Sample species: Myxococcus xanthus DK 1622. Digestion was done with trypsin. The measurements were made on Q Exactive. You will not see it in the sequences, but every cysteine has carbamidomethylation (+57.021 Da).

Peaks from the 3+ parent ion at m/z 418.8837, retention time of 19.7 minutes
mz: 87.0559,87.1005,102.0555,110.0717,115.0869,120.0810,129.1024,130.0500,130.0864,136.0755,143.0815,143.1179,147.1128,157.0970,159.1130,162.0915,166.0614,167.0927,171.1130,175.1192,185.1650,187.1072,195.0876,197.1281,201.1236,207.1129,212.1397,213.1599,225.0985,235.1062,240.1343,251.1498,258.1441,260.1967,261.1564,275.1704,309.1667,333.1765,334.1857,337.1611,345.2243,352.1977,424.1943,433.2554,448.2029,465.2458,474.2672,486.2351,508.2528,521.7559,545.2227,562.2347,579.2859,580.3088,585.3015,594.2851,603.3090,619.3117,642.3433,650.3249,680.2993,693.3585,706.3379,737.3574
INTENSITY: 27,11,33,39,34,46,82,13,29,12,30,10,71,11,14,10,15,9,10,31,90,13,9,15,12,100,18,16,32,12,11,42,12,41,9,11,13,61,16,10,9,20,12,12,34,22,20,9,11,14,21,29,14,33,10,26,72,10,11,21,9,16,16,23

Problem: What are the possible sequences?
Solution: IHTVELNDGEK
P(correct): 99%
Other candidates: none

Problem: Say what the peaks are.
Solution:
mz,ion
87.0559,immonium N
102.0555,immonium E
110.0717,immonium H
129.1024,y1-H2O
130.0864,y1-NH3
147.1128,y1
167.0927,y3(2+)
251.1498,b2
258.1441,y2-H2O
333.1765,y3
334.1857,b3-H2O
352.1977,b3
433.2554,b4-H2O
448.2029,y4
545.2227,y5-NH3
580.3088,b5
Probably mixed in: VSAAFADR/2 at m/z 418.72, with y1 175.1192, b2 187.1072, y4 508.2528, y5 579.2859, y6 650.3249, y7 737.3574